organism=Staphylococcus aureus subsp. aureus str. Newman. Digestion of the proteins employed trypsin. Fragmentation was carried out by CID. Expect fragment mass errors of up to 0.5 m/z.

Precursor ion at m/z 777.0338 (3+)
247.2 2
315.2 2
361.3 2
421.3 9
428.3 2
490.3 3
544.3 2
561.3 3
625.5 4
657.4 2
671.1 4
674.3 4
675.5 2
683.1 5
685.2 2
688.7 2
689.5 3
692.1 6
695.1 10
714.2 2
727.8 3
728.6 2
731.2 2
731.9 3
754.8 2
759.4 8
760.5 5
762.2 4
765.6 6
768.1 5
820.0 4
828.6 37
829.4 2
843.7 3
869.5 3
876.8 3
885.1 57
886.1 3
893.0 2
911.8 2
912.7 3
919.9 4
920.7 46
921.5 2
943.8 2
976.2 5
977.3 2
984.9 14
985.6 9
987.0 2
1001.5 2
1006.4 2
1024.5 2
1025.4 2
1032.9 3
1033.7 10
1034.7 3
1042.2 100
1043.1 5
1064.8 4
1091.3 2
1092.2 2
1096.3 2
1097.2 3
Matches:
  FVNEALDNNEQSVEDYK(+8)NGK(+8)	good
Chemical formula: C86[13C]12H149N23[15N]4O38 | Monoisotopic mass: 2328.0841 Da | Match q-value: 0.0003 | Protein: Aspartyl/glutamyl-tRNA(Asn/Gln) amidotransferase subunit B (gatB, A6QIC7) | Stretches of unproven order: F1-V2, D7-V13, E14-D15, Y16-K20
Identified fragments: 625.5 (y5), 869.5 (y7), 828.6 (y14++), 885.1 (y15++), 920.7 (y16++), 984.9 (y17++), 1042.2 (y18++), 695.1 (y18+++), 490.3 (b4), 561.3 (b5), 674.3 (b6), 675.5 (b6 iso1)